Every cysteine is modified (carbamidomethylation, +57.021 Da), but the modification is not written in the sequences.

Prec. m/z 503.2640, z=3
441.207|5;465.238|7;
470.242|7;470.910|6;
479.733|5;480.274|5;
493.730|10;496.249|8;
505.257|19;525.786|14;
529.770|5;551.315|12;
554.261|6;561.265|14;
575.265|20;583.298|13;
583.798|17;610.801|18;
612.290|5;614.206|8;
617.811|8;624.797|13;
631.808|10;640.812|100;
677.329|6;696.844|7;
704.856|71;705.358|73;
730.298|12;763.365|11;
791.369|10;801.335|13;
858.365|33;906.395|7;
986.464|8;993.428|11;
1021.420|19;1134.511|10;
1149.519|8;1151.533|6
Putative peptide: VKDDDREVAGYIK
Confidence in the match: 99%
Modified residues: none | Formula: C65H106N18O23 | Precursor mass error: +1.6 ppm | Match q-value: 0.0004 | Neutral mass: 1506.770 Da
Peak annotations:
441.207|5 = ?;465.238|7 = ?;
470.242|7 = y12+++;470.910|6 = ?;
479.733|5 = ?;480.274|5 = y4;
493.730|10 = ?;496.249|8 = ?;
505.257|19 = ?;525.786|14 = y9++;
529.770|5 = ?;551.315|12 = y5;
554.261|6 = ?;561.265|14 = ?;
575.265|20 = ?;583.298|13 = y10++;
583.798|17 = y10++ isotope;610.801|18 = ?;
612.290|5 = ?;614.206|8 = ?;
617.811|8 = ?;624.797|13 = b11++;
631.808|10 = y11-H2O++;640.812|100 = y11++;
677.329|6 = ?;696.844|7 = ?;
704.856|71 = y12++;705.358|73 = y12++ isotope;
730.298|12 = ?;763.365|11 = ?;
791.369|10 = ?;801.335|13 = ?;
858.365|33 = ?;906.395|7 = ?;
986.464|8 = ?;993.428|11 = ?;
1021.420|19 = ?;1134.511|10 = ?;
1149.519|8 = ?;1151.533|6 = ?

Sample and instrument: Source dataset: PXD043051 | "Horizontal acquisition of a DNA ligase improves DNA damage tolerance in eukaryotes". The sample was obtained from Adineta vaga. The sample: material: whole animal soluble protein extract. The proteins had been digested by trypsin. MS used: timsTOF Pro.